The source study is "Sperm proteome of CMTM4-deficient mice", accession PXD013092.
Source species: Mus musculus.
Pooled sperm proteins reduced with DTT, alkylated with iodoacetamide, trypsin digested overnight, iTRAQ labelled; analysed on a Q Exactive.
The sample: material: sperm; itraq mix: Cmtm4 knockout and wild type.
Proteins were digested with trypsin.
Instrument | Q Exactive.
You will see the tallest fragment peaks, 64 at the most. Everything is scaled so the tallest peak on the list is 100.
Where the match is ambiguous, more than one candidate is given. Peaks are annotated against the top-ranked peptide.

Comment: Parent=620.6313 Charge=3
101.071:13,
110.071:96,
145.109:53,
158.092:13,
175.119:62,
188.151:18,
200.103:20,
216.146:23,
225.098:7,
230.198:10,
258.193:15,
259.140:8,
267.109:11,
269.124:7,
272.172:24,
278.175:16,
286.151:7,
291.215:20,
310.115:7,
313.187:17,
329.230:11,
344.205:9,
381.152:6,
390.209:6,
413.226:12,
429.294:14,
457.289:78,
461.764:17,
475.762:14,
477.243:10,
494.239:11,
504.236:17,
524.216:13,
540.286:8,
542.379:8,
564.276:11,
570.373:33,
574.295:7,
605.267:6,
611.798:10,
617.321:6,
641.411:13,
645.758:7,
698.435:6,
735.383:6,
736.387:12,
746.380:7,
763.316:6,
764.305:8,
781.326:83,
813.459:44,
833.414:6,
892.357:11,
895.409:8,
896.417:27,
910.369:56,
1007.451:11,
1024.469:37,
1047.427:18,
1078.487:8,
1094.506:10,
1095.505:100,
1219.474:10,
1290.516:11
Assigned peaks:
ion	m/z
imm(Q)	101.071
imm(H)	110.071
cleaved tag	145.109
y1-NH3	158.092
y1	175.119
int(AQ)	200.103
a1	230.198
b1	258.193
int(HE)	267.109
y2-NH3	286.151
int(GDH)	310.115
int(AQI)	313.187
b2	329.230
int(AGDH)	381.152
y3	390.209
a3	429.294
b3	457.289
b8^2	475.762
y4	477.243
y9^2	524.216
b9^2	540.286
a4	542.379
y5	564.276
b4	570.373
b5	641.411
y12^2	645.758
b6	698.435
y7-H2O	763.316
y7-NH3	764.305
y7	781.326
b7	813.459
y8-H2O	892.357
y8	910.369
y9	1047.427
y11	1219.474
y12	1290.516
Ranking: {"[+144.1021]-LAQIAGDHEC[+57.0215]GSSSQR": 0.99}
PTMs: an iTRAQ 4-plex tag on the N-terminus and carbamidomethylation on C10 | Calculated mass: 1858.8714 Da | Precursor error: +0.4 ppm | Share of listed intensity explained: 64% | Bonds covered: 13 of 15 | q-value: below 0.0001 | Neutral mass: 1858.872 Da